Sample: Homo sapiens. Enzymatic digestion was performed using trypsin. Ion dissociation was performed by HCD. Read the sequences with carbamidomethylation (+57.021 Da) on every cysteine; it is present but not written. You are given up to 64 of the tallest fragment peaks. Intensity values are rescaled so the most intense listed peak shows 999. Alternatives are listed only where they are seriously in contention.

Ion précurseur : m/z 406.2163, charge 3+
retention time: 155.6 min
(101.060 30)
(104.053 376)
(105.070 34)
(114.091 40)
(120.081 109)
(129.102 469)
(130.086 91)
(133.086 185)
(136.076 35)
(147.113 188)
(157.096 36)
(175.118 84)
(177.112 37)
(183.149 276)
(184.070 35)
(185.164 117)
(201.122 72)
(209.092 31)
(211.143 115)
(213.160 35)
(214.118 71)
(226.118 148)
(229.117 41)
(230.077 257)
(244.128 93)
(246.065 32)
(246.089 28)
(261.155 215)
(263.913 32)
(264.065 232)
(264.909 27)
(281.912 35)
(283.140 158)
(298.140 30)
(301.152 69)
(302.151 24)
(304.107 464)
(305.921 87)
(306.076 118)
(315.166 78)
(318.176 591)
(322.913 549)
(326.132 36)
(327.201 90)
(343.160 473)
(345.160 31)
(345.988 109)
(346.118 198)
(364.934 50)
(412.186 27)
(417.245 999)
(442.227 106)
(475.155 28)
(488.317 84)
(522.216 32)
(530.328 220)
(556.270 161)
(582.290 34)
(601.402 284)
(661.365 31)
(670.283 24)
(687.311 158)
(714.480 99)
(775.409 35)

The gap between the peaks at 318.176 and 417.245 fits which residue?
That is a gap of 99.069, so it matches valine (V) (residue mass 99.068).

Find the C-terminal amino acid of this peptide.
K = lysine.

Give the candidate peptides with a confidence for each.
NDIVNMLVGNK
Match confidence: almost certain, 99%

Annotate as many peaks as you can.
y4 417.245
y3 318.176
b3 343.160
y1-18 129.102
immonium M 104.053
b2 230.077
y5 530.328
y2 261.155
y1 147.113
b5 556.270
b6 687.311
int. IV-28 185.164
b4 442.227
y2-17 244.128
y1-17 130.086
int. IVN 327.201
a3 315.166
int. DI-28 201.122
int. VN 214.118
y3-17 301.152
int. DI 229.117
b3-17 326.132
int. VG 157.096
int. IV 213.160
y7 775.409
int. VNM 345.160
y6 661.365
int. NM 246.089
b6-17 670.283